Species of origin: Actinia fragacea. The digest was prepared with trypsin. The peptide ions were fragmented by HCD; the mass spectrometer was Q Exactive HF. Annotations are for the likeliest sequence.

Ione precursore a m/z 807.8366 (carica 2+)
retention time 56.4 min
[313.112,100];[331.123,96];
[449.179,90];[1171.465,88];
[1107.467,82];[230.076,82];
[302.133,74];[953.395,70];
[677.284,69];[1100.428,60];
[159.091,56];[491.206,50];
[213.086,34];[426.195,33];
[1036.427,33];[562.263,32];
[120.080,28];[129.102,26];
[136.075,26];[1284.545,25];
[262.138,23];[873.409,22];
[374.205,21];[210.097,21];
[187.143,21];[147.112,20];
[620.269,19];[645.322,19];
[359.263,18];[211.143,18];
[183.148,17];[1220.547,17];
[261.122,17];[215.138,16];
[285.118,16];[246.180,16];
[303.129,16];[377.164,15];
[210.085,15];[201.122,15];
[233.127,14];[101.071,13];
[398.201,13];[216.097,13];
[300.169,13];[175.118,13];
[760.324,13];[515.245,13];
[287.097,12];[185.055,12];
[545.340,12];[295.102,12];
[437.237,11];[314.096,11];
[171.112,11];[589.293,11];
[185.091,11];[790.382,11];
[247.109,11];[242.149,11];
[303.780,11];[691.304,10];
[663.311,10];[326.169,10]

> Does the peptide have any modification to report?
The answer is yes: oxidation on M6.

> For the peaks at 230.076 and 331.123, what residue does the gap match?
A gap of 101.047 fits threonine (T), residue mass 101.048.

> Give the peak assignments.
y1: 147.112
y2: 262.138
y3: 377.164
y4: 491.206
y5: 677.284
y7: 953.395
y8: 1100.428
y9: 1171.465
y10: 1284.545
b2: 230.076
b3: 331.123
b5: 515.245
y1-H2O: 129.102
y8-CH4SO: 1036.427
y9-CH4SO: 1107.467
y10-CH4SO: 1220.547
b3-H2O: 313.112
b3-NH3: 314.096
b4-H2O: 426.195
a3: 303.129
int. TL-CO: 187.143
int. TL: 215.138
int. NT: 216.097
Imm-F: 120.080
Imm-W: 159.091

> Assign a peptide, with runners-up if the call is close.
DNTLAM[+15.9949]FEWNDDK
ID confidence: 0.99
Lower-ranked matches: none

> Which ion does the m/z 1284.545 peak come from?
What appears at m/z 1284.545 is y10, namely the last 10 residues (LAMFEWNDDK), charge 1+.

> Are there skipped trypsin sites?
No.